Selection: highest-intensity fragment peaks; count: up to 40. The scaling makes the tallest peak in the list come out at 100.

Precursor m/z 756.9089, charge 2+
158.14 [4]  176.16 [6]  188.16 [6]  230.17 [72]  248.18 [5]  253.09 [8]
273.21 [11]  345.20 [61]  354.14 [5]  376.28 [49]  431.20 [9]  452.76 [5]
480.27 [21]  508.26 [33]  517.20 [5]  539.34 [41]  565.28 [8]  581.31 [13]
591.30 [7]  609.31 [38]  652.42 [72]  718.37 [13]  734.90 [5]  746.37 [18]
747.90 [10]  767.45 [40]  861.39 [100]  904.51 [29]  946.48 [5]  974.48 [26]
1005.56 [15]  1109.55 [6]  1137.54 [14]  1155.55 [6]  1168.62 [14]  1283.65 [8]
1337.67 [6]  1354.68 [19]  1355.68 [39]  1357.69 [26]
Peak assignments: y1 at 376.28, y2 at 539.34, y3 at 652.42, y4 at 767.45, y5 at 904.51, y5++ at 452.76, y6 at 1005.56, y7 at 1168.62, b1 at 345.20, b2 at 508.26, b3 at 609.31, b4 at 746.37, b5 at 861.39, b5++ at 431.20, b6 at 974.48, b7 at 1137.54, b3-H2O at 591.30, a2 at 480.27, a3 at 581.31, a4 at 718.37, a6 at 946.48, a7 at 1109.55, precursor-H2O++ at 747.90, int. HD at 253.09, int. THD at 354.14, int. YTHD at 517.20, tag ion at 230.17
Peptide: (+229.16)-DYTHDLYK(+229.16) (very strong, 99%)
Elemental formula: C64[13C]8H107N13[15N]2O20 | Monoisotopic mass: 1511.8026 Da | Share of listed intensity explained: 83% | Bond coverage: 7 of 7 | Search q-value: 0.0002 | Organism: Drosophila melanogaster | Order not fixed by the main ion series: none

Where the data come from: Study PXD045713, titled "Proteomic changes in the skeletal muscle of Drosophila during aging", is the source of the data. The biological source of the sample is Drosophila melanogaster. Conditions of this sample: run type: fraction series; strain: w1118; material: thorax (skeletal muscle), male; mixed conditions: age 1 week and 8 weeks; fraction: 12. Proteins were subjected to digestion with trypsin. Fragmentation was carried out by HCD, with Orbitrap Fusion as the instrument.